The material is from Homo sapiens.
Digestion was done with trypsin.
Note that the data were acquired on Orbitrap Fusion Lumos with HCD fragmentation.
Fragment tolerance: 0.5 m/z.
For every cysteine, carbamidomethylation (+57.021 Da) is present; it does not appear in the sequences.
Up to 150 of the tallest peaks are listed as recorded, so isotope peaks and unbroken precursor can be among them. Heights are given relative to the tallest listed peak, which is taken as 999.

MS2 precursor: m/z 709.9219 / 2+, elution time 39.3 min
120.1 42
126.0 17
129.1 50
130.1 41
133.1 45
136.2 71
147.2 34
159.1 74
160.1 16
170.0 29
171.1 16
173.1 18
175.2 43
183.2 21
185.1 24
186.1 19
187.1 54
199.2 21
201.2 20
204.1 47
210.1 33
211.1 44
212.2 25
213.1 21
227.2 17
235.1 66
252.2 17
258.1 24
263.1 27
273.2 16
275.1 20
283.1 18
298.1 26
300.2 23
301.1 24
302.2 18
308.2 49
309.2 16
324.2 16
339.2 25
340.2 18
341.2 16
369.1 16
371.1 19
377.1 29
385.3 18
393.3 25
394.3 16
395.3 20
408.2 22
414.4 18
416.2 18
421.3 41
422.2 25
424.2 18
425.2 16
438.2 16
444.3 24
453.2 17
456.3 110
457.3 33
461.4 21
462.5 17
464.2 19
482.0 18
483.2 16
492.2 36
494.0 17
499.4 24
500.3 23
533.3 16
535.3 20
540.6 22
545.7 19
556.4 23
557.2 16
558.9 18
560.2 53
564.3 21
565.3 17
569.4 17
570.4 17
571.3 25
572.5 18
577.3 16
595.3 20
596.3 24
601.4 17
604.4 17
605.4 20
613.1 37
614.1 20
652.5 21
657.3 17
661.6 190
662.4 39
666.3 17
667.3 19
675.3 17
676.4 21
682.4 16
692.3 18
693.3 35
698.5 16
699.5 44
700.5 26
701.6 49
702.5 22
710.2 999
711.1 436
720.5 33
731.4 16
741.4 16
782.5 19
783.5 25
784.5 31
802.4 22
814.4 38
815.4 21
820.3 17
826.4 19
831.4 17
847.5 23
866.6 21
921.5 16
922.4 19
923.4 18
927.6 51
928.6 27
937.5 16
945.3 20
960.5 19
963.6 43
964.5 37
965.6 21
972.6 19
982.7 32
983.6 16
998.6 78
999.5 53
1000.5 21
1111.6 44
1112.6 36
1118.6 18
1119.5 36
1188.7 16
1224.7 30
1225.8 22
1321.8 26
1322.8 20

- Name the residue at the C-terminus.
  The residue is arginine (R).

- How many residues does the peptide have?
  13 residues.

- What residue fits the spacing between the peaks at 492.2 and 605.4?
  Taking the difference yields 113.2, in agreement with leucine or isoleucine (L/I), residue mass 113.1.

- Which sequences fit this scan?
  1. PPLIALDKDAPLR (99%)

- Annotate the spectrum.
  175.2: y1, 308.2: b3, 385.3: y3, 393.3: a4, 421.3: b4, 456.3: y4, 457.3: y4 iso1, 492.2: b5, 571.3: y5, 605.4: b6, 661.6: y12(2+), 699.5: y6, 700.5: y6 iso1, 720.5: b7, 814.4: y7, 815.4: y7 iso1, 927.6: y8, 928.6: y8 iso1, 963.6: b9, 998.6: y9, 999.5: y9 iso1, 1111.6: y10, 1112.6: y10 iso1, 1224.7: y11, 1225.8: y11 iso1, 1321.8: y12, 1322.8: y12 iso1

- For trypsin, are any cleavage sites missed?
  n = 1; after K8.

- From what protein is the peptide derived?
  Calsyntenin-1 (CLSTN1, O94985), residues 57 to 69.

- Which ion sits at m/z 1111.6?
  Assignment for m/z 1111.6: y10, i.e. the last 10 residues (IALDKDAPLR), charge 1+.